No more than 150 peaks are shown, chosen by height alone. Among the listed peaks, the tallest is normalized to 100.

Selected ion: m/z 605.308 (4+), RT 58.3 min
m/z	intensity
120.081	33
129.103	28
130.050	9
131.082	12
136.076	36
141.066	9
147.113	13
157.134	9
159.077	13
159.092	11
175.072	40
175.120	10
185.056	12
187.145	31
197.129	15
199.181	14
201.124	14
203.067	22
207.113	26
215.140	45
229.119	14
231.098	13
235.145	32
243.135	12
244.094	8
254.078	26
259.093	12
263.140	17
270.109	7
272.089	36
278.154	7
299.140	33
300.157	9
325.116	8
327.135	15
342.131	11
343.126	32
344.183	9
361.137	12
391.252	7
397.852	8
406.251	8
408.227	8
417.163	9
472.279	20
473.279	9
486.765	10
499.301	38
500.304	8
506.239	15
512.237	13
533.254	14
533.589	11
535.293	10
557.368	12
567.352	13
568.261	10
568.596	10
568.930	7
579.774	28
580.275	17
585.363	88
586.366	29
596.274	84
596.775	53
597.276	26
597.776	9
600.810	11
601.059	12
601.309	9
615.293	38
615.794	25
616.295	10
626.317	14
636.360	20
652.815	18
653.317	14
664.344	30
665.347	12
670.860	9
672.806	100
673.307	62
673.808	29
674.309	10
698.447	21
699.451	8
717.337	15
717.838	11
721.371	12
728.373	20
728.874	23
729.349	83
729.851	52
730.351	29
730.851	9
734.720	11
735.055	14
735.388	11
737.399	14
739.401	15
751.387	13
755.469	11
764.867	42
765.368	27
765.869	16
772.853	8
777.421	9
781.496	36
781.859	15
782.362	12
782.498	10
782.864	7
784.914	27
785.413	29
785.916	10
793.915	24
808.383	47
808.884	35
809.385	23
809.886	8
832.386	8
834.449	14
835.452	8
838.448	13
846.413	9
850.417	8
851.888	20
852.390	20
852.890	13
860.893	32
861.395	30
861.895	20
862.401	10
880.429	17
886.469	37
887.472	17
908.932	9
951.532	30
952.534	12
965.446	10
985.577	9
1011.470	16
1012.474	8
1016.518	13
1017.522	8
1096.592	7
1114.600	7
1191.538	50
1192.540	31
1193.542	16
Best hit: KLTEIIGTEELPEDEWEKMK
Estimated probability: 99%
Formula: C107H172N24O37S | Theoretical neutral mass: 2417.2036 Da | Bond coverage: 15 of 19 | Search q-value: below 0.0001 | Precursor neutral mass: 2417.203 Da | Residues the ladder does not order: K1-E4, P12-E13
Annotated peaks: y1 147.113, y2 278.154, y3 406.251, y4 535.293, y5 721.371, y6 850.417, y7 965.446, y9 1191.538, y9++ 596.274, y9+++ 397.852, y10++ 652.815, y11++ 717.337, y12++ 781.859, y13++ 832.386, y14++ 860.893, b4 472.279, b5 585.363, b6 698.447, b7 755.469, b10 1114.600, b14++ 784.914, y1-H2O 129.103, y12-H2O++ 772.853, y14-H2O++ 851.888, b5-H2O 567.352, b10-H2O 1096.592, a5 557.368, parent-H2O++++ 600.810, parent-NH3++++ 601.059, int PED 342.131, int LTE 344.183, int GTEE 417.163, Imm-W 159.092, b4 isotope 473.279, b5 isotope 586.366, y9++ isotope 596.775, y9++ 2nd isotope 597.276, y9++ 3rd isotope 597.776, parent-NH3++++ isotope 601.309, y10++ isotope 653.317, b6 isotope 699.451, y11++ isotope 717.838, y12++ isotope 782.362, y12++ 2nd isotope 782.864, b14++ isotope 785.413, b14++ 2nd isotope 785.916, y14-H2O++ isotope 852.390, y14-H2O++ 2nd isotope 852.890, y14++ isotope 861.395, y14++ 2nd isotope 861.895, y14++ 3rd isotope 862.401, y9 isotope 1192.540, y9 2nd isotope 1193.542

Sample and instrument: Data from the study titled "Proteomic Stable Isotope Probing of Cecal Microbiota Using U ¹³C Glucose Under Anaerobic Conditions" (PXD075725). Proteins extracted from anaerobic cultures, FASP trypsin digestion (30 kDa filters), desalted; 1 µg peptides on XSelect CSH C18 nanoLC, 90 min gradient, Orbitrap Fusion DDA, HCD MS2 at 30,000 resolution, 5 m/z isolation window. Recorded for this sample: organism: mouse cecal microbiota; treatment: 100% U-13C glucose labelling; medium: deoxygenated M9 medium with 0.3 g/L sodium thioglycolate; setting: anaerobic incubation. The enzyme used for digestion was trypsin. The spectra come from Orbitrap Fusion Lumos, and fragmentation was by HCD.